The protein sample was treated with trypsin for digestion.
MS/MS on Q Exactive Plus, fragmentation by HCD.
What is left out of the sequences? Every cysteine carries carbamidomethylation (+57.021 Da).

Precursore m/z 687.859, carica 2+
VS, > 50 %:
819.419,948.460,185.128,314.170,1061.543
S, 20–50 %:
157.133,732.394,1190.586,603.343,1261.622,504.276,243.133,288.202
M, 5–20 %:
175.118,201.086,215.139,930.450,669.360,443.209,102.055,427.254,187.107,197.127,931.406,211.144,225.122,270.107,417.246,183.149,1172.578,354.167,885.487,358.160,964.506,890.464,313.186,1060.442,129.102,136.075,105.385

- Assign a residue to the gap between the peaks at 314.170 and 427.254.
  With a residue mass of 113.084, leucine or isoleucine (L/I) matches the gap of 113.084.

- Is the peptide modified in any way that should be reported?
  Modifications to report: none.

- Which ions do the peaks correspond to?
  y1+ +R	175.12
y2+ +L	288.20
y3+ +E	417.25
y4+ +S	504.28
y5+ +V	603.34
y7+ +SE	819.42
y8+ +E	948.46
y9+ +L	1061.54
y10+ +E	1190.59
y11+ +A	1261.62
b2+ +IA	185.13
b3+ +E	314.17
b4+ +L	427.25
y8-H2O+	930.45
y10-H2O+	1172.58
a2+	157.13
int VS	187.11
int AE	201.09
int EL-CO	215.14
int EL-H2O	225.12
int EL	243.13
int AELE	443.21
Imm-E	102.06

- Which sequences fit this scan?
  1) IAELESEVSELR, probability 99%